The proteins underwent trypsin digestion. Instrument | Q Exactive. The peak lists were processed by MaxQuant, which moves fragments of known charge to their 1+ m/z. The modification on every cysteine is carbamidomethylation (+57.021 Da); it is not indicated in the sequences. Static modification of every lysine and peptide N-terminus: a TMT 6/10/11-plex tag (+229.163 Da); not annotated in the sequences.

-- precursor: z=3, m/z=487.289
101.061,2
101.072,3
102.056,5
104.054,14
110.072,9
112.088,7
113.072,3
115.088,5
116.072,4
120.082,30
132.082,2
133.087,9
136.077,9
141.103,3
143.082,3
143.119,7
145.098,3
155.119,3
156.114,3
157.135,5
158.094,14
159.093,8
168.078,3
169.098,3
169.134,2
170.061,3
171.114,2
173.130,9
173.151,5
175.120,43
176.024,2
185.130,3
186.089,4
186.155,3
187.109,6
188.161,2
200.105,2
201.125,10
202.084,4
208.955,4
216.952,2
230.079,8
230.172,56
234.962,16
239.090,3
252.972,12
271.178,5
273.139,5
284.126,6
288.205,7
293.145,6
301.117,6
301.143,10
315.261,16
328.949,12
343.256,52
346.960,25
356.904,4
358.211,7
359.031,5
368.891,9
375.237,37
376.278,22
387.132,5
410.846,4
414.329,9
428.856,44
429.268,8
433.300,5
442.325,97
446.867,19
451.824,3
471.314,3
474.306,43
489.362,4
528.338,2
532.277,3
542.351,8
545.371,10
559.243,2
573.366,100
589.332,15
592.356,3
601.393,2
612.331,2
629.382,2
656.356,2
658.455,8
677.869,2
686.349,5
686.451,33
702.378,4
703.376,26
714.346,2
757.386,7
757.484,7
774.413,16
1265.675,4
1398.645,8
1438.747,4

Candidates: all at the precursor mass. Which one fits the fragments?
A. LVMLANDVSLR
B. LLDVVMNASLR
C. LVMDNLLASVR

Answer: A
Matched ions (b and y): 12 for A, 4 for B and 4 for C.

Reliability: firm, 99%
Fragment matches: 175.12: y_1; 288.21: y_2; 375.24: y_3; 474.31: y_4; 589.33: y_5; 703.38: y_6; 774.41: y_7; 343.26: b_1; 442.33: b_2; 573.37: b_3; 686.45: b_4; 757.48: b_5; 158.09: y_1-NH3; 271.18: y_2-NH3; 358.21: y_3-NH3; 686.35: y_6-NH3; 757.39: y_7-NH3; 315.26: a_1; 414.33: a_2; 545.37: a_3; 658.46: a_4; 157.14: LA-CO internal; 169.10: VS-H2O internal; 173.13: SL-CO internal; 185.13: LA internal; 186.09: AN internal; 187.11: VS internal; 201.13: SL internal; 202.08: ND-CO internal; 230.08: ND internal; 301.12: AND internal; 104.05: imm M; 112.09: imm R-NH3; 230.17: intact tag